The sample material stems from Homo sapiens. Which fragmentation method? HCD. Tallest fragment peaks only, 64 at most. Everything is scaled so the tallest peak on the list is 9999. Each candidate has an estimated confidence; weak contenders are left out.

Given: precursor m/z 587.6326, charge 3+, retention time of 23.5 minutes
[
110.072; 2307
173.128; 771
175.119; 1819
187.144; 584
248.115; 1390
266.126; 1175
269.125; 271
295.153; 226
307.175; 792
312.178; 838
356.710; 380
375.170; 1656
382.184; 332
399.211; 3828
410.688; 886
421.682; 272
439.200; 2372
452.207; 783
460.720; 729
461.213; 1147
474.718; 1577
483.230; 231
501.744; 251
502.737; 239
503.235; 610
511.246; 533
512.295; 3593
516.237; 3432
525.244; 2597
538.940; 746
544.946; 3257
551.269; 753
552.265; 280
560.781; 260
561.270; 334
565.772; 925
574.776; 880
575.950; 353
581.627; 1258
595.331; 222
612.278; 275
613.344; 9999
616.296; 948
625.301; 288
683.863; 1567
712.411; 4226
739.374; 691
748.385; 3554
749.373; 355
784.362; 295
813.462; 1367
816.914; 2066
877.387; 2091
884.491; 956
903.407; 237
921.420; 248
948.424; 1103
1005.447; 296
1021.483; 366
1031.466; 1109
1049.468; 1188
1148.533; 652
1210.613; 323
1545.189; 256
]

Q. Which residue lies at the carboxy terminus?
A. Arginine, i.e. R.

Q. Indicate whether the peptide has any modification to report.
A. No modifications to list.

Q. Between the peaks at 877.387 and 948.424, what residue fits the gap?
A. Observed 71.037, residue mass 71.037, matched to alanine (A).

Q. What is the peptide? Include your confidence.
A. GAHERPGGDATVTISHR
Est. probability: 0.99

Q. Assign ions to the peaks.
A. 110.072 = H immonium; 175.119 = y1; 248.115 = b3-H2O; 266.126 = b3; 295.153 = y2-NH3; 307.175 = y5 2+; 312.178 = y2; 356.710 = y6 2+; 382.184 = y3-NH3; 399.211 = y3; 439.200 = b9 2+; 474.718 = b10 2+; 512.295 = y4; 516.237 = b11-H2O 2+; 525.244 = b11 2+; 544.946 = y15 3+; 551.269 = b5; 565.772 = b12-H2O 2+; 574.776 = b12 2+; 581.627 = precursor-H2O 3+; 595.331 = y5-H2O; 613.344 = y5; 616.296 = b13-H2O 2+; 625.301 = b13 2+; 683.863 = y13 2+; 712.411 = y6; 739.374 = y14-H2O 2+; 748.385 = y14 2+; 813.462 = y7; 816.914 = y15 2+; 877.387 = b9; 884.491 = y8; 948.424 = b10; 1021.483 = a11; 1031.466 = b11-H2O; 1049.468 = b11; 1148.533 = b12; 1210.613 = y12